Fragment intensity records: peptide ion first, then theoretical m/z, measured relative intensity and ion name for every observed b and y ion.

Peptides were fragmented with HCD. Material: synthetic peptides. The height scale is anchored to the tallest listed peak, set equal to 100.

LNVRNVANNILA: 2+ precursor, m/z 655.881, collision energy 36
203.139 17 y2
228.134 11 b2
348.711 3 b6²⁺
384.230 3 b7²⁺
441.251 9 b8²⁺
483.304 3 b4
498.273 19 b9²⁺
554.815 6 b10²⁺
597.347 6 b5
696.415 15 b6
767.452 29 b7
881.495 42 b8
995.538 100 b9
1108.622 14 b10

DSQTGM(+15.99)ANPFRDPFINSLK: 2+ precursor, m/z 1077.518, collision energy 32
147.113 21 y1
260.197 24 y2
347.229 27 y3
432.173 9 b4
461.272 41 y4
574.356 21 y5
724.388 10 y12²⁺
790.844 10 b14²⁺
818.477 100 y7
1020.004 17 y18²⁺
1221.532 10 b11
1333.726 32 y11
1336.559 40 b12
1447.769 9 y12
1693.764 9 b15

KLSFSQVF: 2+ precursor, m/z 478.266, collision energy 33
166.086 100 y1
242.186 5 b2
265.155 14 y2
329.218 4 b3
476.287 14 b4
563.319 14 b5
691.377 54 b6
790.446 17 b7

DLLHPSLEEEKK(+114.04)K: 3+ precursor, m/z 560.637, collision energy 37
147.113 35 y1
229.118 77 b2
240.134 14 b4²⁺
342.202 7 b3
389.251 36 y2
479.261 51 b4
509.282 14 y7²⁺
517.346 39 y3
552.798 22 y8²⁺
576.314 10 b5
601.325 100 y9²⁺
646.388 26 y4
663.346 21 b6
669.854 17 y10²⁺
775.431 40 y5
776.430 27 b7
904.473 28 y6
905.473 31 b8
1017.557 17 y7
1034.515 10 b9
1104.589 35 y8
1201.642 43 y9

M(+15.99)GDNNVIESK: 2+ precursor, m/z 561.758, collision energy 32
147.113 22 y1
205.064 25 b2
234.145 100 y2
320.091 12 b3
363.187 61 y3
434.134 6 b4
476.271 73 y4
548.177 10 b5
575.340 23 y5
647.245 16 b6
689.383 18 y6
760.329 4 b7
803.426 23 y7
889.372 1 b8
918.453 18 y8
975.474 30 y9

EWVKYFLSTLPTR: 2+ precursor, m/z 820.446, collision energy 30
175.119 7 y1
276.167 13 y2
316.129 45 b2
373.219 15 y3
415.198 12 b3
486.303 8 y4
587.351 10 y5
613.351 26 y10²⁺
662.885 13 y11²⁺
674.383 31 y6
706.356 22 b5
755.924 15 y12²⁺
787.467 39 y7
934.536 55 y8
966.508 7 b7
1097.599 100 y9
1225.694 39 y10
1324.762 14 y11
1364.725 4 b11

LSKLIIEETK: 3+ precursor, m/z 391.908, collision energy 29
147.113 38 y1
201.123 8 b2
248.160 100 y2
310.169 5 y5²⁺
329.218 57 b3
377.203 27 y3
442.302 67 b4
487.300 12 y8²⁺
506.246 95 y4
530.816 15 y9²⁺
555.386 46 b5
619.330 85 y5
668.471 2 b6
732.414 71 y6
845.498 90 y7

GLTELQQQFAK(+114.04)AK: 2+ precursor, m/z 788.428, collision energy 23
147.113 23 y1
218.150 49 y2
272.160 11 b3
401.203 36 b4
460.288 24 y3
514.287 42 b5
531.325 37 y4
588.330 15 y9²⁺
642.346 27 b6
652.852 27 y10²⁺
678.393 42 y5
703.375 84 y11²⁺
770.404 46 b7
806.452 54 y6
898.463 19 b8
934.510 74 y7
1045.531 40 b9
1062.569 100 y8
1116.568 17 b10
1175.653 48 y9
1304.696 17 y10
1358.706 39 b11
1429.743 18 b12

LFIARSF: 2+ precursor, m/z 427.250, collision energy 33
166.086 5 y1
253.118 3 y2
261.160 14 b2
409.219 4 y3
480.257 36 y4
593.341 100 y5
740.409 38 y6

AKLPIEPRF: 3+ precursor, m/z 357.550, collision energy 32
166.086 2 y1
200.139 12 b2
210.124 8 y3²⁺
313.223 16 b3
322.187 6 y2
379.713 2 y6²⁺
410.276 19 b4
419.240 100 y3
523.360 7 b5
548.283 15 y4
661.367 2 y5
758.420 2 y6

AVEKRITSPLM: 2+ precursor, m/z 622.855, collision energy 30
150.058 21 y1
171.113 54 b2
263.142 11 y2
300.155 14 b3
360.195 82 y3
443.261 11 b8²⁺
447.227 39 y4
473.281 21 y8²⁺
491.788 61 b9²⁺
537.802 21 y9²⁺
548.330 100 b10²⁺
661.359 54 y6
798.483 25 b7
817.460 18 y7
885.515 46 b8
945.555 21 y8
1074.598 36 y9
1095.652 21 b10

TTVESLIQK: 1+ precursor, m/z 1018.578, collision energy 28
147.113 20 y1
275.171 46 y2
388.255 100 y3
431.214 22 b4
501.340 35 y4
518.246 27 b5
588.372 80 y5
631.330 94 b6
744.414 68 b7
816.483 16 y7

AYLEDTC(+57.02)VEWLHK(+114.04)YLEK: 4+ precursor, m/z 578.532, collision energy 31
147.113 39 y1
235.108 61 b2
276.155 16 y2
348.192 19 b3
389.239 8 y3
466.253 19 y6²⁺
477.234 5 b4
522.795 10 y7²⁺
540.273 7 y11³⁺
552.303 15 y4
573.956 6 y12³⁺
592.261 13 b5
615.835 45 y8²⁺
680.356 89 y9²⁺
693.309 15 b6
729.891 100 y10²⁺
794.441 22 y5
809.906 46 y11²⁺
860.430 21 y12²⁺
917.943 60 y13²⁺
931.500 32 y6
982.465 32 y14²⁺
1044.584 13 y7
1230.663 7 y8